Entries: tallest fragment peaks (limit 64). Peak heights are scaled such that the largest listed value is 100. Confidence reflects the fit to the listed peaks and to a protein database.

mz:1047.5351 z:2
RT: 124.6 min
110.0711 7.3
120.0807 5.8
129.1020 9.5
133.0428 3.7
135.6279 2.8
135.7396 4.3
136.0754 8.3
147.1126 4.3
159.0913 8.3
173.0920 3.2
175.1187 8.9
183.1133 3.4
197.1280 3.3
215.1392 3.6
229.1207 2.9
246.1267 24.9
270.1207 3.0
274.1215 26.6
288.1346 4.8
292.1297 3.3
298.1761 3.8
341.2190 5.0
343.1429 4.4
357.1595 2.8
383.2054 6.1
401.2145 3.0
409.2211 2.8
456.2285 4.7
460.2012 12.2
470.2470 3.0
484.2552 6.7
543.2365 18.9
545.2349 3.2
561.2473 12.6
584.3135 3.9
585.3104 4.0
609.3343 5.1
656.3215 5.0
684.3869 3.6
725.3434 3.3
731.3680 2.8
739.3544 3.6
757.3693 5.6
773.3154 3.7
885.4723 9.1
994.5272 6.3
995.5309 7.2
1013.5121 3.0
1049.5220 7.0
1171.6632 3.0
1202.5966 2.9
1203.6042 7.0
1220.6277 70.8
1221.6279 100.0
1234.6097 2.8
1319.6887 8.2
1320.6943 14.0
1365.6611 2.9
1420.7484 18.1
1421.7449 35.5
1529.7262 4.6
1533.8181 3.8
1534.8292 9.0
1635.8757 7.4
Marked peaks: 175.12 [y1 +R], 409.22 [y3 +SF], 609.33 [y5 +SL], 994.53 [y9], 1220.63 [y11 +PE], 1319.69 [y12 +V], 1420.75 [y13 +T], 1533.82 [y14 +I], 274.12 [b2 +C(cam)I], 460.20 [b3 +W], 561.25 [b4 +T], 1202.60 [y11-H2O], 1203.60 [y11-NH3], 543.24 [b4-H2O], 656.32 [b5-H2O], 757.37 [b6-H2O], 133.04 [a1], 246.13 [a2], 197.13 [int(VP)], 215.14 [int(TI)], 270.12 [int(WT-H2O)], 288.13 [int(WT)], 298.18 [int(TVP)], 383.21 [int(IWT-H2O)], 401.21 [int(IWT)], 120.08 [imm. F], 159.09 [imm. W], 995.53 [y9 13C], 1221.63 [y11 13C]
Proposed peptide: C(cam)IWTITVPEGQTVSLSFR (prob. 99%)
PTMs: carbamidomethylation on C1
Chemical formula: C94H148N24O28S
Calculated monoisotopic mass: 2093.0616 Da
Matched intensity: 66%
Cleavages seen: 10 of 17
From protein: Procollagen C-endopeptidase enhancer 1 (Pcolce, Q61398)
Taxon: Mus musculus
Residues the ladder does not order: C1-I2, P8-E9, G10-V13, S14-L15, S16-F17

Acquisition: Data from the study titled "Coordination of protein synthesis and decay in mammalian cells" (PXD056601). The sample is from Mus musculus. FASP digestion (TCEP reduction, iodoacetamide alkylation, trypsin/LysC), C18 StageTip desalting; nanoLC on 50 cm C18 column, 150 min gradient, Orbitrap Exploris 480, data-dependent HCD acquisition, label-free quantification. Proteins were proteolysed with trypsin. The measurements used Orbitrap Exploris 480 as the mass spectrometer and HCD for fragmentation.